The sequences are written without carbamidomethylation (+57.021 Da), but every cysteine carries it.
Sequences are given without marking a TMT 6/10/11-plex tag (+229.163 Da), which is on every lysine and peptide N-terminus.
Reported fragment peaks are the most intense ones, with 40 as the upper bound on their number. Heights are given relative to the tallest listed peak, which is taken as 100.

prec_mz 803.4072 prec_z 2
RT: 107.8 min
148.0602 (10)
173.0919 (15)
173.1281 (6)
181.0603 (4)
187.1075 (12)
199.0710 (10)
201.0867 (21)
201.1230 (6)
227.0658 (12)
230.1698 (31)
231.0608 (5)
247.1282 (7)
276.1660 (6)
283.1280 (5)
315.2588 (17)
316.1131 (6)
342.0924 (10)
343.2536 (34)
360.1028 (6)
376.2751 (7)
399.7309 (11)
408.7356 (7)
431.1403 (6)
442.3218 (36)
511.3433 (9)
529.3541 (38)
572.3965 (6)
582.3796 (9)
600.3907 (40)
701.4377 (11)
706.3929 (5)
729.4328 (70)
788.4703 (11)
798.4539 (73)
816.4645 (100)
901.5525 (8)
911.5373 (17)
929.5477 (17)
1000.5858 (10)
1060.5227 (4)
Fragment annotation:
  148.0602 y1 +E
  247.1282 y2 +V
  343.2536 b1 +I
  442.3218 b2 +V
  529.3541 b3 +S
  600.3907 b4 +A
  729.4328 b5 +Q[+0.9840]
  816.4645 b6 +S
  929.5477 b7 +L
  1000.5858 b8 +A
  511.3433 b3-H2O
  582.3796 b4-H2O
  798.4539 b6-H2O
  911.5373 b7-H2O
  315.2588 a1
  572.3965 a4
  701.4377 a5
  788.4703 a6
  901.5525 a7
  173.0919 AQ[+0.9840]-CO internal
  173.1281 SL-CO internal
  187.1075 VS internal
  201.0867 AQ[+0.9840] internal
  201.1230 SL internal
  231.0608 DD internal
  316.1131 AED internal
  342.0924 EDD-H2O internal
  360.1028 EDD internal
  431.1403 AEDD internal
  230.1698 intact tag
Likeliest peptide: IVSAQ[+0.9840]SLAEDDVE
Match probability: 99%
Mods: deamidation on Q5
Chemical formula: C65[13C]4H113N14[15N]O28
Theoretical neutral mass: 1604.7984 Da
Share of listed intensity explained: 90%
Bonds covered: 10 of 12
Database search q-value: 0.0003
Source protein: Mitochondrial import receptor subunit TOM20 homolog (TOMM20, Q15388)
Position in protein: 133-145
Observed mass: 1604.800 Da
Stretches of unproven order: E9-D11

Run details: Taxonomy: Homo sapiens. Sample details: strain: HuCCT1; material: biliary tract cancer cells; extract: whole proteome. The sample was digested using trypsin. Spectra from Q Exactive.